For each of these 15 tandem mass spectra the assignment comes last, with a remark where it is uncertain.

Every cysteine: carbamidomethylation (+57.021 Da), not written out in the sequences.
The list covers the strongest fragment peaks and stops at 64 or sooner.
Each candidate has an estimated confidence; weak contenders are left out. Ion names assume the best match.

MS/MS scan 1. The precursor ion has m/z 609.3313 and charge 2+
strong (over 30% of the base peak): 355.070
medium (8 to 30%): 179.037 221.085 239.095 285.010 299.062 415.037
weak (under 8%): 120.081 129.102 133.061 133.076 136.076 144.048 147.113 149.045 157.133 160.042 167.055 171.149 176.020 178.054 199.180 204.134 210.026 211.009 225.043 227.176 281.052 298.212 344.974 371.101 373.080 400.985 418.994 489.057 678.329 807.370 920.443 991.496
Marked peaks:
m/z 147.113: y_1 +K
m/z 204.134: y_2 +G
m/z 678.329: y_6
m/z 807.370: y_7 +E
m/z 920.443: y_8 +L
m/z 991.496: y_9 +A
m/z 227.176: b_2 +LL
m/z 298.212: b_3 +A
m/z 129.102: y_1-H2O
m/z 199.180: a_2
Ranked matches:
#1 LLALENTMQGK - probable
Precursor mass error: -0.4 ppm

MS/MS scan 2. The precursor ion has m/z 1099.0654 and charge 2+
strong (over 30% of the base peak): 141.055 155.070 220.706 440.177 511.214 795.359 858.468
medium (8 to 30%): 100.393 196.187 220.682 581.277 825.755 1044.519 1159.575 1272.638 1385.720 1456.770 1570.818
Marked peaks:
m/z 858.468: y_8
m/z 1044.519: y_10 +AD
m/z 1159.575: y_11 +D
m/z 1272.638: y_12 +I
m/z 1385.720: y_13 +L
m/z 1456.770: y_14 +A
m/z 1570.818: y_15 +N
m/z 440.177: b_4-NH3
m/z 511.214: b_5-NH3
m/z 795.359: b_8-NH3
Ranked matches:
#1 QVNDAVNALIDADSGLAQQVR - probable
Precursor mass error: +1.3 ppm

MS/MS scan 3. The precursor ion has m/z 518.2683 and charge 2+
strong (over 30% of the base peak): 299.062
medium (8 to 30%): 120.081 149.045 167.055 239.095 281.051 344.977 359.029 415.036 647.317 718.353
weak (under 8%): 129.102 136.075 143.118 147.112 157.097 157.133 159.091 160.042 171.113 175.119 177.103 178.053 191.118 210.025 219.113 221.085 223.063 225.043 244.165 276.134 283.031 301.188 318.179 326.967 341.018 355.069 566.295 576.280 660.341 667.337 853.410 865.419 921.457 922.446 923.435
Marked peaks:
m/z 147.112: y_1 +K
m/z 244.165: y_2 +P
m/z 301.188: y_3 +G
m/z 576.280: y_6 +GSM
m/z 647.317: y_7 +A
m/z 718.353: y_8 +A
m/z 865.419: y_9 +F
m/z 922.446: y_10 +G
m/z 171.113: b_2 +LG
m/z 318.179: b_3 +F
m/z 129.102: y_1-H2O
m/z 143.118: a_2
m/z 276.134: int GFA
m/z 120.081: F immonium
Ranked matches:
#1 LGFAAGSMGPK - secure
Precursor mass error: +0.1 ppm

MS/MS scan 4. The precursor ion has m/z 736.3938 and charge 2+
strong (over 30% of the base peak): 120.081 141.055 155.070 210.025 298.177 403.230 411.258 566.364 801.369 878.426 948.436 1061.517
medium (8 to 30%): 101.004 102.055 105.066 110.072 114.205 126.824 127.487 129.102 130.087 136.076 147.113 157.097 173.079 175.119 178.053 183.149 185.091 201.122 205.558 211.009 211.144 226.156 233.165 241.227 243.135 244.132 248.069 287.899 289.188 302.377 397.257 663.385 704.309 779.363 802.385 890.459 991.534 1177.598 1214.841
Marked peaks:
m/z 175.119: y_1 +R
m/z 403.230: y_3 +LD
m/z 704.309: y_6 +DAD
m/z 801.369: y_7 +P
m/z 948.436: y_8 +F
m/z 1061.517: y_9 +I
m/z 185.091: b_2 +SP
m/z 298.177: b_3 +L
m/z 411.258: b_4 +I
m/z 157.097: a_2
m/z 120.081: F immonium
Ranked matches:
#1 SPLIIFPDADLDR - secure
Precursor mass error: +0.8 ppm

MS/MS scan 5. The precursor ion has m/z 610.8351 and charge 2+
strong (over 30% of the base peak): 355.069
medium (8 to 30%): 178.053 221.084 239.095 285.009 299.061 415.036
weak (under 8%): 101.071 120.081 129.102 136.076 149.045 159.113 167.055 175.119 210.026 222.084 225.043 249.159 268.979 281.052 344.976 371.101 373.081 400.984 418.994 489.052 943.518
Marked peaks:
m/z 175.119: y_1 +R
m/z 159.113: a_2
m/z 101.071: Q immonium
m/z 136.076: Y immonium
Ranked matches:
#1 SVQEYNVLLR - uncertain

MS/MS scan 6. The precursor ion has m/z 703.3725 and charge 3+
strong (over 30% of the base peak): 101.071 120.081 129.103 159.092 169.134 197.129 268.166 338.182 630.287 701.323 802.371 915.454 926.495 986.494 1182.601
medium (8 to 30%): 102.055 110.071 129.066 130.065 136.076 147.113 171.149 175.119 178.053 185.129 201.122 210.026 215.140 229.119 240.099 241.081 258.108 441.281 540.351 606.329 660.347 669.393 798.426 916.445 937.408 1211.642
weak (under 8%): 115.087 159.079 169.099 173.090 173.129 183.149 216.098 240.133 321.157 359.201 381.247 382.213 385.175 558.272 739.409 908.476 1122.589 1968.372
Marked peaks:
m/z 175.119: y_1 +R
m/z 338.182: y_2 +Y
m/z 630.287: y_4 +YE
m/z 701.323: y_5 +A
m/z 802.371: y_6 +T
m/z 915.454: y_7 +L
m/z 986.494: y_8 +A
m/z 1182.601: y_10 +PV
m/z 441.281: b_4
m/z 540.351: b_5 +V
m/z 669.393: b_6 +E
m/z 798.426: b_7 +E
m/z 926.495: b_8 +Q
m/z 321.157: y_2-NH3
m/z 240.133: b_2-NH3
m/z 120.081: b_2-H2O^2
m/z 908.476: b_8-H2O
m/z 169.134: int PV-CO
m/z 173.090: int TA
m/z 185.129: int AL
m/z 197.129: int PV
m/z 201.122: int VE-CO
m/z 215.140: int LT
m/z 229.119: int VE
m/z 240.099: int EQ-H2O
m/z 258.108: int EQ
m/z 268.166: int PVA
m/z 381.247: int PVAL
m/z 101.071: Q immonium
m/z 102.055: E immonium
m/z 136.076: Y immonium
Ranked matches:
#1 KQALVEEQPVALTAYEYR - secure
Precursor mass error: +0.3 ppm

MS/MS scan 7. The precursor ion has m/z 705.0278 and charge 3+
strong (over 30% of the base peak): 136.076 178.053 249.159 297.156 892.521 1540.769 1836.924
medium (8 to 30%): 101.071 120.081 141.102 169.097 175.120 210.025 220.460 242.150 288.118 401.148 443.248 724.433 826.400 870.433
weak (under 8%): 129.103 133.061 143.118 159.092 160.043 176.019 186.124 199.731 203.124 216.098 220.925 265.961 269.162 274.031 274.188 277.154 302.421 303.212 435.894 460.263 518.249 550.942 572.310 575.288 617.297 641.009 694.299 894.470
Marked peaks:
m/z 175.120: y_1 +R
m/z 460.263: y_3 +RE
m/z 575.288: y_4 +D
m/z 572.310: y_9^2
m/z 1540.769: y_13
m/z 870.433: y_15^2 +AQ
m/z 1836.924: y_16 +P
m/z 277.154: b_2 +LY
m/z 826.400: y_14-NH3^2
m/z 249.159: a_2
m/z 141.102: int PA-CO
m/z 169.097: int PA
m/z 242.150: int LQ
m/z 297.156: int PAQ
m/z 101.071: Q immonium
m/z 136.076: Y immonium
Ranked matches:
#1 LYPAQPQGDLQLVDDRER - probable
Precursor mass error: +0.8 ppm

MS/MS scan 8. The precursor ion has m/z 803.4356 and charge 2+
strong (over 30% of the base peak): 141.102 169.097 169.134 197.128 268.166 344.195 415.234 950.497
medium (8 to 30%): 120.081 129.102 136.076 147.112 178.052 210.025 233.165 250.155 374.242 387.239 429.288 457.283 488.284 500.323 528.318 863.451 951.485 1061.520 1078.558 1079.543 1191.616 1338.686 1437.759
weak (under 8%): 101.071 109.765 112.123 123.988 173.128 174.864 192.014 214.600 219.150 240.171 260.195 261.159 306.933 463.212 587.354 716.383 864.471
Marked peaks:
m/z 147.112: y_1 +K
m/z 260.195: y_2 +L
m/z 374.242: y_3 +N
m/z 488.284: y_4 +N
m/z 587.354: y_5 +V
m/z 716.383: y_6 +E
m/z 863.451: y_7 +F
m/z 950.497: y_8 +S
m/z 1078.558: y_9 +Q
m/z 1191.616: y_10 +I
m/z 1338.686: y_11 +F
m/z 1437.759: y_12 +V
m/z 169.097: b_2 +AP
m/z 268.166: b_3 +V
m/z 415.234: b_4 +F
m/z 528.318: b_5 +I
m/z 129.102: y_1-H2O
m/z 1061.520: y_9-NH3
m/z 250.155: b_3-H2O
m/z 141.102: a_2
m/z 240.171: a_3
m/z 387.239: a_4
m/z 500.323: a_5
m/z 169.134: int PV-CO
m/z 197.128: int PV
m/z 233.165: int FI-CO
m/z 261.159: int FI
m/z 344.195: int PVF
m/z 457.283: int PVFI
m/z 101.071: Q immonium
m/z 120.081: F immonium
Ranked matches:
#1 APVFIQSFEVNNLK - secure
Precursor mass error: +0.3 ppm

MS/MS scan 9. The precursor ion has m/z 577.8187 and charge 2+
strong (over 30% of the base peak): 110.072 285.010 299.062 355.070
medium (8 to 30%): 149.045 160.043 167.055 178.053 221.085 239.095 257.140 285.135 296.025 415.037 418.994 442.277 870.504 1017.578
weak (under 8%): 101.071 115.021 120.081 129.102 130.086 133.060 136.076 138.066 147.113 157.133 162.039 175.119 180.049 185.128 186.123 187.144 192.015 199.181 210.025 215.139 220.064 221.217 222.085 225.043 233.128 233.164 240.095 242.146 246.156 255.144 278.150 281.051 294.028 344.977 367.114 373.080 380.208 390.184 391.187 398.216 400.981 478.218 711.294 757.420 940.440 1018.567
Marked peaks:
m/z 175.119: y_1 +R
m/z 442.277: y_4 +GLP
m/z 757.420: y_7 +SLD
m/z 870.504: y_8 +I
m/z 1017.578: y_9 +F
m/z 285.135: b_2 +HF
m/z 398.216: b_3 +I
m/z 255.144: y_2-NH3
m/z 380.208: b_3-H2O
m/z 257.140: a_2
m/z 110.072: H immonium
m/z 120.081: F immonium
Ranked matches:
#1 HFISLDGLPR - secure
Precursor mass error: -1.3 ppm

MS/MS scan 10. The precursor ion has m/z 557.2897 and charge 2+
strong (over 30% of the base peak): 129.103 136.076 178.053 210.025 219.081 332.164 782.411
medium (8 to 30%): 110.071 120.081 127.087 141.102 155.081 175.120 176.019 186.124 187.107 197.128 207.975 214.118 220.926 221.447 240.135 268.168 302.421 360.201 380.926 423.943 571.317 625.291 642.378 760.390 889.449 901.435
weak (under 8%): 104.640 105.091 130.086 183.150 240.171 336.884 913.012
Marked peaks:
m/z 175.120: y_1 +R
m/z 360.201: y_3 +GQ
m/z 219.081: b_2 +M(+15.99)A
m/z 332.164: b_3 +I
m/z 155.081: b_2-CH4SO
m/z 268.168: b_3-CH4SO
Ranked matches:
#1 M(+15.99)AIPLPDGQR - probable
Precursor mass error: +0.0 ppm

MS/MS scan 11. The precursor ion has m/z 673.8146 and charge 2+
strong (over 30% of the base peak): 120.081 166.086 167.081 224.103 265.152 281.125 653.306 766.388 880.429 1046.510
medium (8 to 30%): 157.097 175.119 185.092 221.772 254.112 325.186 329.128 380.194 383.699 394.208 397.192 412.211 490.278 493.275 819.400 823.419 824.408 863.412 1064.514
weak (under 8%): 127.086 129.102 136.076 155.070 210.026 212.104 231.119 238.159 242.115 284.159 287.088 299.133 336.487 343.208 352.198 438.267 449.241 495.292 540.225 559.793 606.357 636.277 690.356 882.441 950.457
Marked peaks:
m/z 175.119: y_1 +R
m/z 343.208: y_3 +PA
m/z 490.278: y_4 +F
m/z 690.356: y_6 +AE
m/z 819.400: y_7 +E
m/z 397.192: b_3 +(-17.03)-QWV
m/z 120.081: F immonium
Ranked matches:
#1 (-17.03)-QWVMEAEFPAR - probable
Precursor mass error: +1.6 ppm

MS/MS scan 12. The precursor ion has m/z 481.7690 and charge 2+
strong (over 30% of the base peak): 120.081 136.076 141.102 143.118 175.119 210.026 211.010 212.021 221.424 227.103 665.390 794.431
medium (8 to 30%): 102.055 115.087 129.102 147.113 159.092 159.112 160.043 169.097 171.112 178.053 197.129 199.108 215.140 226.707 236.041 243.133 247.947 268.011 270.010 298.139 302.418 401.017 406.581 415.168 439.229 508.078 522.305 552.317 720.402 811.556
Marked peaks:
m/z 175.119: y_1 +R
m/z 439.229: y_3 +TY
m/z 552.317: y_4 +I
m/z 665.390: y_5 +L
m/z 794.431: y_6 +E
m/z 169.097: b_2 +AP
m/z 298.139: b_3 +E
m/z 141.102: a_2
m/z 102.055: E immonium
m/z 136.076: Y immonium
Ranked matches:
#1 APELITYR - secure
Precursor mass error: +0.2 ppm

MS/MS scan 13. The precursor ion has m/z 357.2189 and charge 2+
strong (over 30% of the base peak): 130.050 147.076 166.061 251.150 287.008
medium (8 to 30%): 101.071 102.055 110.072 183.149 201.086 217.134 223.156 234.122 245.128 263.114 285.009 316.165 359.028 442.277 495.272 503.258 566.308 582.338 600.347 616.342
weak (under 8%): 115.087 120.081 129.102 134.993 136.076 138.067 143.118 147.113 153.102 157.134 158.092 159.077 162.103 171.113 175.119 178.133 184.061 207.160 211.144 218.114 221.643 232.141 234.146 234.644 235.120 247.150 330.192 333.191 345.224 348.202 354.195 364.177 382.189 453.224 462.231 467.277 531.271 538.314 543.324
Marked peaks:
m/z 175.119: y_1 +R
m/z 232.141: y_2 +G
m/z 345.224: y_3 +L
m/z 442.277: y_4 +P
m/z 221.643: y_4^2
m/z 543.324: y_5 +T
m/z 600.347: y_6 +G
m/z 171.113: b_2 +LG
m/z 158.092: y_1-NH3
m/z 582.338: y_6-H2O
m/z 153.102: b_2-H2O
m/z 143.118: a_2
Ranked matches:
#1 LGTPLGR - probable
Precursor mass error: +0.1 ppm

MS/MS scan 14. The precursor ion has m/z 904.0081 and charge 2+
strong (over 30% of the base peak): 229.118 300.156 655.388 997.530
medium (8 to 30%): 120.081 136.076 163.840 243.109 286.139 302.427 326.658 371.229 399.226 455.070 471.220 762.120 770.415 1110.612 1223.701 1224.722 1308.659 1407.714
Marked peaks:
m/z 655.388: y_6
m/z 770.415: y_7 +D
m/z 1223.701: y_11
m/z 229.118: b_2 +EV
m/z 471.220: b_4 +NQ
m/z 243.109: int NQ
Ranked matches:
#1 EVNQILLNIDPQLAAR - probable
Precursor mass error: +0.9 ppm

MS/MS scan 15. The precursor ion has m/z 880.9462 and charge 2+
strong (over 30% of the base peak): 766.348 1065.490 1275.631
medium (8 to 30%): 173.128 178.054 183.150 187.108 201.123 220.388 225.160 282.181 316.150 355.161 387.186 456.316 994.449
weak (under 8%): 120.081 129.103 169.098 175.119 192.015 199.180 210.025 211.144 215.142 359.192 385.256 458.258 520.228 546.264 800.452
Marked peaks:
m/z 175.119: y_1 +R
m/z 546.264: y_4 +EQN
m/z 766.348: y_6 +GY
m/z 994.449: y_8 +LD
m/z 1065.490: y_9 +A
m/z 1275.631: y_11 +PI
m/z 187.108: b_2 +VS
m/z 169.098: b_2-H2O
m/z 282.181: b_3-H2O
m/z 173.128: int SL-CO
m/z 183.150: int PI-CO
m/z 201.123: int SL
m/z 211.144: int PI
m/z 316.150: int SLD
m/z 387.186: int SLDA
Ranked matches:
#1 VSLDAPIALDGYEQNR - probable
Precursor mass error: +2.1 ppm

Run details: Proteolysis: trypsin. Instrument: Orbitrap Fusion. Fragments with a clear isotope pattern were recalculated as singly charged ions.